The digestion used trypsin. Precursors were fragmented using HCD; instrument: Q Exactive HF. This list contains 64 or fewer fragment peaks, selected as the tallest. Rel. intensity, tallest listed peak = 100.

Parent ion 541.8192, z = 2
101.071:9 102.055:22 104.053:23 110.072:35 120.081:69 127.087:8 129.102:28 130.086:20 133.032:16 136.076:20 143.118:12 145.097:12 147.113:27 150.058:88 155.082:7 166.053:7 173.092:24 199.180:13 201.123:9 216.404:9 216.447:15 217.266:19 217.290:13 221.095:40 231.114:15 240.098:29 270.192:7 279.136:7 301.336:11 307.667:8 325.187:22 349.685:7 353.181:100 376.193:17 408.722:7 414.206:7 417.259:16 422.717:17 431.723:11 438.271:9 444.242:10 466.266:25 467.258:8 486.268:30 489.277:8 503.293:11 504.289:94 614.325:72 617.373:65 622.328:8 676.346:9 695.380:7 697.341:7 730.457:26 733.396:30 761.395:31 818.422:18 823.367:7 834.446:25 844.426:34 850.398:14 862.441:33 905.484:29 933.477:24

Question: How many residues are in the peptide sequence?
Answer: The peptide is 10 residues long.

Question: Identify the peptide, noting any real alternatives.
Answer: [Gln->pyro-Glu]-QQLLISGGRK (prob. 99%)

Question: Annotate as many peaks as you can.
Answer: imm(Q) 101.071, y1-H2O 129.102, y1-NH3 130.086, y1 147.113, b2 240.098, a3 325.187, b3 353.181, y4 417.259, a4 438.271, b4 466.266, y5 504.289, y6 617.373, y7 730.457

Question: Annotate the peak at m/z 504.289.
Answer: The annotation at m/z 504.289 is y5, which stands for the last 5 residues (SGGRK), charge 1+.